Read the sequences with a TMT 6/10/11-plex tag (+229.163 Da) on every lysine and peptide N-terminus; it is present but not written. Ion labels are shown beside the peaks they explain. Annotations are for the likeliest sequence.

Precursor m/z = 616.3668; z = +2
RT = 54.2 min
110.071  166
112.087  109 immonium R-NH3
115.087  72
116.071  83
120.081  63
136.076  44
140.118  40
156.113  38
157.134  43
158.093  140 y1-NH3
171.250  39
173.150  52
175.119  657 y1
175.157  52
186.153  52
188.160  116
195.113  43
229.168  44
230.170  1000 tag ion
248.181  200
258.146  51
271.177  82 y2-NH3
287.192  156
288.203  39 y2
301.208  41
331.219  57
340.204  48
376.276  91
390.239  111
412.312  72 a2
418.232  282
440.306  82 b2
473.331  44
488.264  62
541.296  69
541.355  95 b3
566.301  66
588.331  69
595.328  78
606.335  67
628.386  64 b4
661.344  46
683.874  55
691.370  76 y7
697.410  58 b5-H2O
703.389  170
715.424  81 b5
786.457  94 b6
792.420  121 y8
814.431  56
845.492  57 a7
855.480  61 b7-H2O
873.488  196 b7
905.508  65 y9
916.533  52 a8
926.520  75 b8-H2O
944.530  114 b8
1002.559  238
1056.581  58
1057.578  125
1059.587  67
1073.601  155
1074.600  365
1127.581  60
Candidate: PLTSSASAIR
Estimated probability: 0.99
Alternative assignments: none found
Chemical formula: C50[13C]4H95N14[15N]O17 | Precursor mass error: +4.5 ppm | Neutral mass: 1230.719 Da | Order taken from the database: none

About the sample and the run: Source species: Homo sapiens. Experimental condition: strain: HUDEP2; material: cells; mixed conditions: wild type and HBB knockout. Proteins were proteolysed with trypsin. The fragmentation method was HCD, and the measurements were made on LTQ Orbitrap.